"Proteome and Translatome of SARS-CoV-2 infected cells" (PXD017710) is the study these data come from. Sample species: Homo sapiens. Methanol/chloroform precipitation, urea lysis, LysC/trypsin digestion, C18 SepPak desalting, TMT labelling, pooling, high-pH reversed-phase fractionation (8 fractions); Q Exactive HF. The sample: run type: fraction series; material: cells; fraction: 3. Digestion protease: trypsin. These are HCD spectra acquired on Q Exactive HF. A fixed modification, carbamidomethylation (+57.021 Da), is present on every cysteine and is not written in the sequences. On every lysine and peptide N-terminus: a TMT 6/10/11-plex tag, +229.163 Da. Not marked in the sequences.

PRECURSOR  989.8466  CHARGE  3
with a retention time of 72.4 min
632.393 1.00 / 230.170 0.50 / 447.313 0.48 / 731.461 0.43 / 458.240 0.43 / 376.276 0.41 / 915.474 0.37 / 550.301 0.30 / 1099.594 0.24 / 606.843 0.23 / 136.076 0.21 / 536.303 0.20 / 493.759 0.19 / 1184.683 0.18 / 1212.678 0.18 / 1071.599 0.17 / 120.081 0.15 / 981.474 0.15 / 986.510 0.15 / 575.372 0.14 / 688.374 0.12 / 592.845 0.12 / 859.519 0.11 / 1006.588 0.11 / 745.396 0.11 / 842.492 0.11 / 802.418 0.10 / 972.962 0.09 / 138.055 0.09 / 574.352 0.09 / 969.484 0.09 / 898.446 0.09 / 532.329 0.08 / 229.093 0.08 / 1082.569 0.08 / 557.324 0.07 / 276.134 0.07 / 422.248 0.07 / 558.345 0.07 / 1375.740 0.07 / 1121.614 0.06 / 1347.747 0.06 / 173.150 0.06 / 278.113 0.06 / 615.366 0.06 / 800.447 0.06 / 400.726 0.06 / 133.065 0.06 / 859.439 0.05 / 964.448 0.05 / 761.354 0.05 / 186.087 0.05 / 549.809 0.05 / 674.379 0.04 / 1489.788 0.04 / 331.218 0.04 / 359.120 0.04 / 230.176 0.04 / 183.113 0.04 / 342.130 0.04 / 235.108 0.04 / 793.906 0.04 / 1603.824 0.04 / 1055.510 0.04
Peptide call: TSRPEN(deam)AIIYNNNEDFQVGQAK (99%)
PTMs: deamidation on N6
Formula: C123[13C]8H205N33[15N]2O43
Monoisotopic mass: 2966.5140 Da
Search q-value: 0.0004
Species: Homo sapiens
Fragment annotation:
120.081	imm. F
136.076	imm. Y
186.087	internal GQ
229.093	internal NN
230.170	intact tag
276.134	internal FQ
278.113	internal YN
331.218	b1
342.130	internal PEN(deam)
359.120	internal NED
376.276	y1
400.726	b5^2+
447.313	y2
458.240	b6^2+
493.759	b7^2+
550.301	b8^2+
557.324	b3-17
558.345	y3-17
574.352	b3
575.372	y3
606.843	b9^2+
615.366	y4-17
632.393	y4
688.374	b10^2+
731.461	y5
745.396	b11^2+
793.906	b12-17^2+
800.447	b5
802.418	b12^2+
842.492	y6-17
859.439	b13^2+
859.519	y6
898.446	b6-17
915.474	b6
969.484	b7-17
972.962	b15-17^2+
981.474	b15^2+
986.510	b7
1006.588	y7
1071.599	a8
1082.569	b8-17
1099.594	b8
1121.614	y8
1184.683	a9
1212.678	b9
1347.747	a10
1375.740	b10
1489.788	b11
1603.824	b12